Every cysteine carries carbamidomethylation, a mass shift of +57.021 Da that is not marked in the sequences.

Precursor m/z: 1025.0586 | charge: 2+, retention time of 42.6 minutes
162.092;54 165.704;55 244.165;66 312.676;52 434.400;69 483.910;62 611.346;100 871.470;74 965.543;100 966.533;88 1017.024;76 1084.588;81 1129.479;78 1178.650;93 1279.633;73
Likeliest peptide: AKDQTKAQAAAPASVPAQAPK
How sure: weak
Lower-ranked matches: none in contention
Neutral mass: 2048.103 Da
Peaks accounted for: {"244.165": "y2", "611.346": "y6", "871.470": "b8", "965.543": "y10", "1084.588": "b11", "1178.650": "y13"}

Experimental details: Species listed for the study: Homo sapiens and Mus musculus. The digesting enzyme was trypsin. Tandem mass spectra were obtained on Q Exactive.